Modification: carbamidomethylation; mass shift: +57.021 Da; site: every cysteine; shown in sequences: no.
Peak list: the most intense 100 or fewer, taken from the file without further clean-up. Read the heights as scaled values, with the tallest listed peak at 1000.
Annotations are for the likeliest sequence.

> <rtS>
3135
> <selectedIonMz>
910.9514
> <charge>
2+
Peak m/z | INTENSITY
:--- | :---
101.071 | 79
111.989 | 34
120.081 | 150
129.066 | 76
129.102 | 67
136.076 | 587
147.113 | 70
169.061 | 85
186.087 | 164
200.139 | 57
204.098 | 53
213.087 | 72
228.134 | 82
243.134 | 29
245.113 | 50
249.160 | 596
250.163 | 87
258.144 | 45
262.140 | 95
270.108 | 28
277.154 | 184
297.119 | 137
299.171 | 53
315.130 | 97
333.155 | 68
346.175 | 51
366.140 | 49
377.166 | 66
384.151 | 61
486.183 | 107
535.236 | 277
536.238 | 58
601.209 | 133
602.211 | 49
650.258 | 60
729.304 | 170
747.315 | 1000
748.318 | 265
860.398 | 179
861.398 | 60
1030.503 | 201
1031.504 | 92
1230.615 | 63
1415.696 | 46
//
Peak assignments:
147.113,y1 +K
262.140,y2 +D
377.166,y3 +D
535.236,y5 +GT
650.258,y6 +D
747.315,y7 +P
860.398,y8 +I
1030.503,y10 +GI
1230.615,y12 +SI
1415.696,y14 +GQ
277.154,b2 +YI
129.102,y1-H2O
245.113,y2-NH3
729.304,y7-H2O
249.160,a2
186.087,internal GQ
213.087,internal PD
243.134,internal IE
258.144,internal SIG
270.108,internal PDG
297.119,internal EGQ-H2O
315.130,internal EGQ
486.183,internal PDGTD
601.209,internal PDGTDD
101.071,Q immonium
136.076,Y immonium
250.163,a2 isotope
536.238,y5 isotope
602.211,internal PDGTDD isotope
748.318,y7 isotope
861.398,y8 isotope
1031.504,y10 isotope
First choice: YIEGQSIGIIPDGTDDK - 99%
Precursor mass error: +2.3 ppm
Cleavages seen: 11 of 16
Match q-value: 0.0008
Protein: Ferredoxin--NADP reductase (Synpcc7942_0978, Q31PL1)
Protein's organism: Synechococcus elongatus
Neutral mass: 1819.888 Da
Order taken from the database: Y1-I2, G4-Q5, S6-I7, G8-I9, G13-T14

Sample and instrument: This one is from Synechococcus elongatus PCC 7942 = FACHB-805. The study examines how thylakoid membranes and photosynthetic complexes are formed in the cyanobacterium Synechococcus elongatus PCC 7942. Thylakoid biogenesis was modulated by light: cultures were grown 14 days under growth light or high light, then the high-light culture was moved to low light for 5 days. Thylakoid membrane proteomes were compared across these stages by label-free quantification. Experimental condition: strain: PCC 7942; material: isolated thylakoid membranes; genotype: wild type; medium: BG11; treatment: growth light (40 µmol photons m-2 s-1); time: 14 days. Enzyme: trypsin. Spectrometer: Q Exactive.